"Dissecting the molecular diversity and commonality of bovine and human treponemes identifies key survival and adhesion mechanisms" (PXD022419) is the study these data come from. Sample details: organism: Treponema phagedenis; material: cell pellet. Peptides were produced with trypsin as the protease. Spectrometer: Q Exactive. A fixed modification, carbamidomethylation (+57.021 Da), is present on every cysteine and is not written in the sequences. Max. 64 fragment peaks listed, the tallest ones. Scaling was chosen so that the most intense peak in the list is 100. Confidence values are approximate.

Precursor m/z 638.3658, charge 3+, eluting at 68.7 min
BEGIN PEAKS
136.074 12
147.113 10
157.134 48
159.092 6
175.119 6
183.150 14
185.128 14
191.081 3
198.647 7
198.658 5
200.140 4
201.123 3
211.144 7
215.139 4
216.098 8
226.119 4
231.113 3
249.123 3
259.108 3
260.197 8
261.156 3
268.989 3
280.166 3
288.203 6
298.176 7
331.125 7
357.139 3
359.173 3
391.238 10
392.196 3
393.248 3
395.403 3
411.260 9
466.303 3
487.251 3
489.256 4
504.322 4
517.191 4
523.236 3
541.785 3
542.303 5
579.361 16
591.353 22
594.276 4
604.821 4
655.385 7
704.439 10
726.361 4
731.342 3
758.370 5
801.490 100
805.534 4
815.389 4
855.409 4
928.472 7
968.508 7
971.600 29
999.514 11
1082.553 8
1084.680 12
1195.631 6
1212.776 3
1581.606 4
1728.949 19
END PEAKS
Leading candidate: AITNDADKLGLPLSLMLK
Est. probability: 0.99
Modified residues: none | Matched intensity: 67% | Bond coverage: 12 of 17 | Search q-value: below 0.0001 | Source protein: TIGR03545 family protein (FUT82_16175, A0A0B7GY81) | Order not shown by the fragments: A1-I2, T3-D7
Peak annotations: 147.113 y1, 260.197 y2, 391.238 y3, 504.322 y4, 591.353 y5, 704.439 y6, 801.490 y7, 971.600 y9, 1084.680 y10, 1212.776 y11, 1728.949 y16, 185.128 b2, 999.514 b10, 157.134 a2, 183.150 int(LP-CO), 201.123 int(LS), 211.144 int(LP), 215.139 int(IT), 216.098 int(TN), 280.166 int(PLS-H2O), 298.176 int(PLS), 331.125 int(TND), 411.260 int(LPLS), 542.303 int(PLSLM), 655.385 int(PLSLML)